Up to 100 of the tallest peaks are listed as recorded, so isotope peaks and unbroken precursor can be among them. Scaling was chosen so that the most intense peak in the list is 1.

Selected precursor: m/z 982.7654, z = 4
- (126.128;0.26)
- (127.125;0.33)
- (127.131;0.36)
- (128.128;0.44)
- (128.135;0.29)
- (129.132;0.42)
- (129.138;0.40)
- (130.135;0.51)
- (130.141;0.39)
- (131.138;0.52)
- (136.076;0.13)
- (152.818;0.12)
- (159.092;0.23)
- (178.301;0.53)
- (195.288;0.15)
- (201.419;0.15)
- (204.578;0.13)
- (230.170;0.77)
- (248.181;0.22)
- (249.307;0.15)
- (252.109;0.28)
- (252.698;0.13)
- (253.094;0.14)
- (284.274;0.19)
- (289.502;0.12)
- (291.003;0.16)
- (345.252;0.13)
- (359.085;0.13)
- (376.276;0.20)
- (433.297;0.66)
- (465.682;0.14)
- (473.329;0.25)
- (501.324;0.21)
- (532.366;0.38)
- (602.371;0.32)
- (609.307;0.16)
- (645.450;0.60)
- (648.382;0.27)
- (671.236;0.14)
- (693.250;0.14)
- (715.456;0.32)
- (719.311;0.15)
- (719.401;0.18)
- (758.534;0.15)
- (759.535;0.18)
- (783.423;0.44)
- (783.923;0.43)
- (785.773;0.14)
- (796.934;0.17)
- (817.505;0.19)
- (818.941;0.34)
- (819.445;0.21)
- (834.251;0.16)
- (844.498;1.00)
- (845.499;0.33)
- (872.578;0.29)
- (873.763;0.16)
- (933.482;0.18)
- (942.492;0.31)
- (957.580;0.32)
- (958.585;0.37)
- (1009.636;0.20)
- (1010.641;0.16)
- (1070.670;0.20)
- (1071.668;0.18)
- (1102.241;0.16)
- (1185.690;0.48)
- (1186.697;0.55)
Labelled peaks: b6 (844.50) | whole tag (230.17) | y2 (433.30) | y4 (645.45) | b9+i (1186.70) | reporter (131.14) | reporter (130.14) | b9 (1185.69) | reporter (128.13) | b12^2 (783.42) | b12^2+i (783.92) | reporter (129.13) | reporter (129.14) | reporter (130.14) | y3 (532.37) | b7+i (958.59) | reporter (127.13) | b13^2 (818.94) | reporter (127.13) | b6+i (845.50) | b7 (957.58) | b4 (602.37) | b5 (715.46) | b15-NH3^2 (942.49) | y6 (872.58) | reporter (128.14) | internal HN (252.11) | reporter (126.13) | a3 (473.33) | immonium W (159.09) | b3 (501.32) | b13^2+i (819.45) | b8 (1070.67) | y1 (376.28) | y7 (1009.64) | b8+i (1071.67) | y7+i (1010.64) | y5 (758.53) | internal DH (253.09) | immonium Y (136.08)
Best hit: (tmt)-GTITLELLDHNEAYTWTNPTC(cam)C(cam)VHNIIVGK(tmt)
Confidence in the match: 0.99
Share of listed intensity explained: 75%
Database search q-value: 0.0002
Source protein: Oxysterol-binding protein-related protein 1 (Osbpl1a, Q91XL9)
Residues: 690-719

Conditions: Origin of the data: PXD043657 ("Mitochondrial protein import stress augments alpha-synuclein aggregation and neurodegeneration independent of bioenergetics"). The specimen is from Mus musculus. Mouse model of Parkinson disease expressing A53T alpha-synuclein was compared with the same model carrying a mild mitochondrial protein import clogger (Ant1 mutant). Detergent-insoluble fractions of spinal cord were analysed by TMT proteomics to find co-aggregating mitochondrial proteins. Sample details: material: spinal cord, Triton X-100 insoluble fraction; extract: 0.5% Triton X-100 insoluble fraction. Cleaved with trypsin. Instrument for these spectra: Orbitrap Fusion Lumos.